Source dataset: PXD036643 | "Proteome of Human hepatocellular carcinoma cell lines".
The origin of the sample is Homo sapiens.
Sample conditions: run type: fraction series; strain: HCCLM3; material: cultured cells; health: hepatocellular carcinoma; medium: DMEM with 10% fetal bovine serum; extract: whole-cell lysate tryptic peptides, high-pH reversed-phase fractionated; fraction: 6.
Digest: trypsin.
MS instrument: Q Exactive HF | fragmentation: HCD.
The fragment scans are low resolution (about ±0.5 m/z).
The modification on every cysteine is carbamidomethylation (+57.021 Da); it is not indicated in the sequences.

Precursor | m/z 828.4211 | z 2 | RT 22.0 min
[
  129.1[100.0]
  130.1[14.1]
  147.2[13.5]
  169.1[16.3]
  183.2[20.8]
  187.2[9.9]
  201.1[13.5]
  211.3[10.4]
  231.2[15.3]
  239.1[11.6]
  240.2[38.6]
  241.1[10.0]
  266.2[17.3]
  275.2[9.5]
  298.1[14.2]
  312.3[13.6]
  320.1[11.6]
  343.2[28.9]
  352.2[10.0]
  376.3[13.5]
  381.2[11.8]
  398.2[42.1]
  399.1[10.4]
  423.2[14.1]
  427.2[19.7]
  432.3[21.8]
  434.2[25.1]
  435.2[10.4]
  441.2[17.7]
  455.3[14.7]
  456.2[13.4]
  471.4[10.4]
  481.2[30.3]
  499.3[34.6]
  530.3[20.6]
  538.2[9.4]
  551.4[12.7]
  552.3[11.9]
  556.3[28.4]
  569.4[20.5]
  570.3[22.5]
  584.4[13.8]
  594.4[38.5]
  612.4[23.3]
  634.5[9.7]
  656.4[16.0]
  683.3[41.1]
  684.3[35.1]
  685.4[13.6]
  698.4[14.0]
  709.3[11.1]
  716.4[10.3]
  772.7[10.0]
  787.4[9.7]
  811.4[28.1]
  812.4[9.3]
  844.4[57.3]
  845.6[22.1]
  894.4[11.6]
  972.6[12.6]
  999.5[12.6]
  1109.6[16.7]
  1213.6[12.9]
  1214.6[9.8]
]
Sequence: LCCLHKPGGSGLTGAK (99%)
PTMs: only the fixed ones
Molecular formula: C69H118N22O21S2
Precursor error: -0.4 ppm
Matched intensity: 25%
Bond coverage: 7 of 15
Organism: Homo sapiens
Measured neutral mass: 1654.828 Da
Residues whose order the peaks leave open: L1-C3, P7-L12, G14-A15
Identified fragments:
  129.1 y(1)-H2O
  844.4 y(10)
  434.2 b(3)
  845.6 y(10) M+1
  1109.6 y(12)
  656.4 a(5)
  376.3 y(4)
  201.1 y(2)-NH3
  147.2 y(1)
  972.6 y(11)
  471.4 y(5)-H2O
  275.2 y(3)